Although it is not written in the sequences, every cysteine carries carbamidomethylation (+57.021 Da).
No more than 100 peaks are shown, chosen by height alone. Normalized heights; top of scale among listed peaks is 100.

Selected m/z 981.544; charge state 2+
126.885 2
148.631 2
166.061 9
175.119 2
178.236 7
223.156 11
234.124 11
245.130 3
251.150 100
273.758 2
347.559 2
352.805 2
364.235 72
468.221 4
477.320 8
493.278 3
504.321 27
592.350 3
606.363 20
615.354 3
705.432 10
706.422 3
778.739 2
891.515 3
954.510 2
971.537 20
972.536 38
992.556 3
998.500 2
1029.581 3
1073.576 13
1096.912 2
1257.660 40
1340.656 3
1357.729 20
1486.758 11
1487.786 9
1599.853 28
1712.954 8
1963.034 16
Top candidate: LHIIEVGQTPAGNQPFLK [good, 90%]
Elemental formula: C90H144N24O25 | Calculated mass: 1961.0734 Da | Matched intensity: 68% | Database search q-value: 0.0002 | Neutral mass: 1961.073 Da | Residues whose order the peaks leave open: L1-H2, G7-T9, P10-Q14, P15-K18
Peak assignments: b2 251.15, b3 364.24, y12 1257.66, precursor-H2O(2+) 972.54, y4 504.32, b5 606.36, y9 971.54, a2 223.16, b6 705.43, b4 477.32, PAGNQ internal 468.22, HIIE internal 493.28, y5-NH3 615.35, PF internal 245.13, y9-NH3 954.51

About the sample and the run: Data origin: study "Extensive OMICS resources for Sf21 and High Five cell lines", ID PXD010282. Species listed for the study: Spodoptera frugiperda and Trichoplusia ni. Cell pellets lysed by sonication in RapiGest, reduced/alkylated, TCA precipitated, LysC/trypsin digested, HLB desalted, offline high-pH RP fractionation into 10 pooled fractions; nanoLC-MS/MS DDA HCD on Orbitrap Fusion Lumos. Experimental condition: strain: High Five; material: cells; extract: tryptic peptides, high pH reversed-phase prefractionated; method: MaxQuant Andromeda peak list, HCD FTMS. The sample was digested using trypsin. Multiply charged fragments may be listed at their singly charged m/z, since the data were charge-deconvoluted.